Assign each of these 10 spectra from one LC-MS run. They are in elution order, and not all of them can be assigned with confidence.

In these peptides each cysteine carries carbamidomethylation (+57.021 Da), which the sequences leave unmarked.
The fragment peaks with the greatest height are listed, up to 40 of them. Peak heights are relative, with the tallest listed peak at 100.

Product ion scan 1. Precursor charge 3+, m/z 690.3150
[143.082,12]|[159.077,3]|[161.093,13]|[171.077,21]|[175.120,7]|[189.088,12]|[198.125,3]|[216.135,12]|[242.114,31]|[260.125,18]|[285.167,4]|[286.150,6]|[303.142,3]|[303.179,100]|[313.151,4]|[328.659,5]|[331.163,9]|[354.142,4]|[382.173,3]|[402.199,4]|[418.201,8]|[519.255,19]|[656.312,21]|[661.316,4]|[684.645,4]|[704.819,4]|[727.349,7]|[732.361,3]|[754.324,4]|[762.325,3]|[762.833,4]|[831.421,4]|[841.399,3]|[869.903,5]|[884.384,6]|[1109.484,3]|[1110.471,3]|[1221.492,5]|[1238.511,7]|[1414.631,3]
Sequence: STAASKDAVED(-18.01)GNNAHTDQR
Reliability: leaning
Other possibilities: STAASKDAVE(-18.01)DGNNAHTDQR - doubtful
Explained peaks, assuming the first: 303.179 (y2) | 242.114 (b3-H2O) | 171.077 (b2-H2O) | 656.312 (y5) | 519.255 (y4) | 260.125 (b3) | 161.093 (a2) | 143.082 (AA internal) | 189.088 (b2) | 216.135 (SK internal) | 331.163 (b4) | 418.201 (b5) | 1238.511 (y11) | 727.349 (y6) | 175.120 (y1) | 286.150 (y2-NH3) | 1221.492 (y11-NH3) | 328.659 (y5^2) | 869.903 (y16^2) | 285.167 (y2-H2O) | 684.645 (precursor-NH3^3) | 831.421 (b9) | 313.151 (b4-H2O) | 354.142 (HTD internal) | 402.199 (ASKD internal) | 704.819 (y13^2) | 762.833 (y14^2 M+1) | 661.316 (b7) | 732.361 (b8) | 159.077 (AS internal) | 841.399 (y7) | 198.125 (SK-H2O internal) | 1109.484 (y10) | 762.325 (y14^2)

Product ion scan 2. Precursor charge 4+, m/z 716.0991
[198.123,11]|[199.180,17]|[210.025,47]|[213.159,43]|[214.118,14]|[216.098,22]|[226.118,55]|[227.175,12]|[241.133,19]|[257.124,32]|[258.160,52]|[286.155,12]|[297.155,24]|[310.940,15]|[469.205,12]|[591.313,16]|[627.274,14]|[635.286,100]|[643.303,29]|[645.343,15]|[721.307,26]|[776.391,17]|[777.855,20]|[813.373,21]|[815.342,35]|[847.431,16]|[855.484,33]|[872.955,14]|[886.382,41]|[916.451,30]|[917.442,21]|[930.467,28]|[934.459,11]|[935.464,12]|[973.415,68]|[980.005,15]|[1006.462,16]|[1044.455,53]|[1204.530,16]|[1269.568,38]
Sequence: LVSQYGQASVNAALGDP(+15.99)QASAGDMAHER via the M+2 peak
Reliability: tentative
Explained peaks: 973.415 (y9) | 1044.455 (y10) | 213.159 (b2) | 886.382 (y8) | 1269.568 (b26-H2O^2) | 815.342 (y7) | 257.124 (GQA internal) | 916.451 (b9-H2O) | 643.303 (y5) | 216.098 (SAG internal) | 917.442 (b9-NH3) | 776.391 (b7) | 847.431 (b8) | 591.313 (b5) | 935.464 (b9 M+1) | 286.155 (y2-H2O) | 934.459 (b9)

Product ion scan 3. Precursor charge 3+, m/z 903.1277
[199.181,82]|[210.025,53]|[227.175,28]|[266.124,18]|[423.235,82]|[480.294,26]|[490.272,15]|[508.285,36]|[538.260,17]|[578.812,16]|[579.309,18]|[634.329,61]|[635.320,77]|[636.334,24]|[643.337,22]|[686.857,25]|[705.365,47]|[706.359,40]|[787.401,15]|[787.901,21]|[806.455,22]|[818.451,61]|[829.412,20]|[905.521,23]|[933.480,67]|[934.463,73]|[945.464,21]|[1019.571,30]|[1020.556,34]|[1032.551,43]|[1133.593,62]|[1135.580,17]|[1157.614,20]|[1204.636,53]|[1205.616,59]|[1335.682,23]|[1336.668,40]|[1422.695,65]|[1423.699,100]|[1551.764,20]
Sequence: ILGSHGAGLVN(+0.98)HQSMATVDIAPNFTR
Reliability: fairly confident
Precursor mass error: +2.4 ppm
Explained peaks: 1423.699 (y13 M+1) | 423.235 (y3) | 199.181 (a2) | 933.480 (y8) | 1422.695 (y13) | 1133.593 (y10) | 634.329 (y5) | 818.451 (y7) | 1204.636 (y11) | 705.365 (y6) | 1032.551 (y9) | 508.285 (b5) | 1020.556 (b11) | 227.175 (b2) | 480.294 (a5) | 686.857 (b14^2) | 636.334 (b7) | 1335.682 (y12) | 905.521 (b10) | 806.455 (b9) | 643.337 (b13^2) | 945.464 (b19^2) | 787.901 (b16^2) | 829.412 (b17-H2O^2) | 1157.614 (b12) | 266.124 (HQ internal) | 579.309 (b12^2) | 490.272 (b5-H2O)

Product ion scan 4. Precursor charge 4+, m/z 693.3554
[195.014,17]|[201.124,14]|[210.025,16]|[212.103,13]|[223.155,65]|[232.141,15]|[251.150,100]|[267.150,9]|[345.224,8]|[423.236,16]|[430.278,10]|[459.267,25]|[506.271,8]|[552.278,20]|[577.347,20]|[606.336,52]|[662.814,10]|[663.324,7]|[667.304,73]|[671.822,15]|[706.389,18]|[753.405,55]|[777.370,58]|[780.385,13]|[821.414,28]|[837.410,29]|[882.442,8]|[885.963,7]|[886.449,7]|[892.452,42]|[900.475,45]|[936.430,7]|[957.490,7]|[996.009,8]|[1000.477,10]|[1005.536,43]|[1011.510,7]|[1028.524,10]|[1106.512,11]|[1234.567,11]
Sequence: RPPESYSLHTSSPNPLLADEFAALR via the M+2 peak
Reliability: fairly confident
Explained peaks: 777.370 (b14^2) | 1005.536 (y9) | 892.452 (y8) | 821.414 (y7) | 577.347 (y5) | 706.389 (y6) | 671.822 (b12^2) | 780.385 (b21^3) | 662.814 (b12-H2O^2) | 430.278 (y4) | 882.442 (b16^2) | 1011.510 (y19-NH3^2)

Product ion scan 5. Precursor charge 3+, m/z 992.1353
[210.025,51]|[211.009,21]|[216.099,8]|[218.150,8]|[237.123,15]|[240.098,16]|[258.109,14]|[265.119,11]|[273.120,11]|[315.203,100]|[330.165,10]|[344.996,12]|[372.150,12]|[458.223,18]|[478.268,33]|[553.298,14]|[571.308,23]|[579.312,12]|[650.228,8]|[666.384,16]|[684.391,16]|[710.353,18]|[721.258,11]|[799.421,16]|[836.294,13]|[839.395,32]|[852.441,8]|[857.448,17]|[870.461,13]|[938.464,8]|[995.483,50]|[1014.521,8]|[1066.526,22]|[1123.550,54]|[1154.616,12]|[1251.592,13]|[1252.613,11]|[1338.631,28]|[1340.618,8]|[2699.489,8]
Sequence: TVEQLLDAGSSSDTDVSQGAGVEM(+15.99)TYPAK via the M+2 peak
Reliability: fairly confident
Explained peaks: 315.203 (y3) | 478.268 (y4) | 571.308 (b5) | 458.223 (b4) | 666.384 (b6-H2O) | 799.421 (b7) | 684.391 (b6) | 553.298 (b5-H2O) | 870.461 (b8) | 579.312 (y5) | 273.120 (SQG internal) | 330.165 (b3) | 218.150 (y2) | 1014.521 (b10) | 216.099 (AGS internal) | 852.441 (b8-H2O)

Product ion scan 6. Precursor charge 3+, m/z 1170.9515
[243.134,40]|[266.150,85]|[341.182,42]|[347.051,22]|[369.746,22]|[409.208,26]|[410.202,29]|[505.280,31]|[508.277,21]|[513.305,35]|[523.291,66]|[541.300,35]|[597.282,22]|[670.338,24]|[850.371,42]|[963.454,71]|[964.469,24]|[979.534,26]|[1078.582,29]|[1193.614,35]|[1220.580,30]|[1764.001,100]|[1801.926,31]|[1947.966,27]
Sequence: EIPSVGSLPDNTSPTHIPVVFKDVVTQIAYER via the M+2 peak
Reliability: tentative
Explained peaks: 1764.001 (y15) | 341.182 (PSVG internal) | 243.134 (b2) | 541.300 (PSVGSL internal) | 1193.614 (y10) | 1078.582 (y9) | 409.208 (b4-H2O) | 979.534 (y8) | 670.338 (b7) | 508.277 (b5-H2O)

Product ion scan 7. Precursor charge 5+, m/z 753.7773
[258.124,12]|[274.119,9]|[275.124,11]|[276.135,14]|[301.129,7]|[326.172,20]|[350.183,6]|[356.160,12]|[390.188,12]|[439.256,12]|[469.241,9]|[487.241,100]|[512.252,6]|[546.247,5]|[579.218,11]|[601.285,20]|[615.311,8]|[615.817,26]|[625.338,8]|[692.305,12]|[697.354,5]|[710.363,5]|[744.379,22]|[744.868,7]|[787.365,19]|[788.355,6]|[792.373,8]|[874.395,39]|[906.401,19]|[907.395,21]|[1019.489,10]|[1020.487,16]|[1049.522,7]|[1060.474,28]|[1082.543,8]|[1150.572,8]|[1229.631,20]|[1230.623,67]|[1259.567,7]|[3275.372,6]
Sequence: QIPVEWLSATADHKPVSTMALEVAQWSWNPPHH via the M+2 peak
Reliability: tentative
Other possibilities: Q(+0.98)IPVEWLSATADHKPVSTMALEVAQWSWNPPHH via the M+1 peak - doubtful
Explained peaks, assuming the first: 487.241 (y4) | 874.395 (y7) | 1060.474 (y8) | 601.285 (y5) | 326.172 (PVE internal) | 787.365 (y6) | 390.188 (y3) | 439.256 (IPVE internal) | 275.124 (y2-H2O) | 625.338 (PVEWL internal) | 792.373 (y13-NH3^2) | 1259.567 (y10) | 512.252 (PVEW internal)

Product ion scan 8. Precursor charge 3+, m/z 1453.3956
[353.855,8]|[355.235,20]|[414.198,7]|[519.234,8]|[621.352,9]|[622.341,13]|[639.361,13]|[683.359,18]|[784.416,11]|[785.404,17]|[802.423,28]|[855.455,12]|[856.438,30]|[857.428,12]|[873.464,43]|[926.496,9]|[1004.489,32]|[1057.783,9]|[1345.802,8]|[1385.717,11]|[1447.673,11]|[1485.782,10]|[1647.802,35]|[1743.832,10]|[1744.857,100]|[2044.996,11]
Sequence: QLLFHYAPSTQVVAATAGMYYATKPLSSQLDYASPYTFR via the M+1 peak
Reliability: fairly confident
Explained peaks: 1744.857 (y15) | 873.464 (b7) | 1647.802 (y14) | 1004.489 (y8) | 856.438 (b7-NH3) | 802.423 (b6) | 355.235 (b3) | 683.359 (y5) | 785.404 (b6-NH3) | 622.341 (b5-NH3) | 639.361 (b5) | 855.455 (b7-H2O) | 1447.673 (y12) | 784.416 (b6-H2O) | 1385.717 (b12) | 2044.996 (y18) | 621.352 (b5-H2O) | 519.234 (FHYA internal) | 414.198 (PSTQ internal)

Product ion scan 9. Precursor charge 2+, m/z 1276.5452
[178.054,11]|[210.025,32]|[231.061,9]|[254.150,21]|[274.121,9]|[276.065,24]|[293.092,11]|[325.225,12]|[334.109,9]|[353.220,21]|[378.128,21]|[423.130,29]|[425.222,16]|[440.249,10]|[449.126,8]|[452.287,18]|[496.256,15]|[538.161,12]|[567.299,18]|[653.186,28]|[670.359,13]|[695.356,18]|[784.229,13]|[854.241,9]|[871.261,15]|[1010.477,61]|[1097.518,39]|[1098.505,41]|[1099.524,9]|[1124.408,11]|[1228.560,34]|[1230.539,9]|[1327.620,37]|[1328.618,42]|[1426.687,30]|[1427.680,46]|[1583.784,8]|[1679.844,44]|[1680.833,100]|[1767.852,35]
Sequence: DDFCDMSPGVVVMSPSMQAAFMK via the M+2 peak
Reliability: confident
Explained peaks: 1010.477 (y9) | 1427.680 (y13 M+1) | 1679.844 (y16) | 1328.618 (y12 M+1) | 1097.518 (y10) | 1327.620 (y12) | 1228.560 (y11) | 1426.687 (y13) | 423.130 (DFC internal) | 653.186 (b5) | 276.065 (CD internal) | 254.150 (PGV internal) | 353.220 (PGVV internal) | 378.128 (b3) | 452.287 (PGVVV internal) | 695.356 (y6) | 567.299 (y5) | 425.222 (y3) | 496.256 (y4) | 871.261 (b7) | 784.229 (b6) | 538.161 (b4) | 1124.408 (b10) | 334.109 (DMS internal) | 231.061 (b2)

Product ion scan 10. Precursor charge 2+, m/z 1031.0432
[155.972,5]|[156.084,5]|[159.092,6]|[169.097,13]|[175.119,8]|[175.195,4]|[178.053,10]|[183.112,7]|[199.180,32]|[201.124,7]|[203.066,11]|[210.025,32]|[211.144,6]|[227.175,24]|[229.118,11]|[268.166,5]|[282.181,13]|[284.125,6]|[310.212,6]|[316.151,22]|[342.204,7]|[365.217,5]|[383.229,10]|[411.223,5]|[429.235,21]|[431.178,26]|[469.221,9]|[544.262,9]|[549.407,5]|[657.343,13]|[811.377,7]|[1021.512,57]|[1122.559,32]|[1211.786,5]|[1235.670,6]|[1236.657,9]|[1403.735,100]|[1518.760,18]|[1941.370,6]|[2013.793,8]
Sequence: LLSDLDPALTPILNDMYR via the M+1 peak
Reliability: confident
Explained peaks: 1403.735 (y12) | 1021.512 (y8) | 1122.559 (y9) | 199.180 (a2) | 431.178 (SDLD internal) | 227.175 (b2) | 316.151 (LSD internal) | 429.235 (b4) | 1518.760 (y13) | 282.181 (PAL internal) | 169.097 (PA internal) | 657.343 (b6) | 229.118 (DL internal) | 203.066 (SD internal) | 383.229 (PALT internal) | 469.221 (y3) | 175.119 (y1) | 201.124 (LS internal) | 183.112 (LS-H2O internal) | 811.377 (y6) | 211.144 (PI internal) | 284.125 (DPA internal) | 411.223 (b4-H2O)

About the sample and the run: The study covers Leishmania tarentolae and Trypanosoma cruzi cruzi. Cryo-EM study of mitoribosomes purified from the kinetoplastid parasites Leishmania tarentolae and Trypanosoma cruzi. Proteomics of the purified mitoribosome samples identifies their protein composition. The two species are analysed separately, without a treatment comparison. The proteins were cleaved with trypsin. These are HCD spectra acquired on Q Exactive.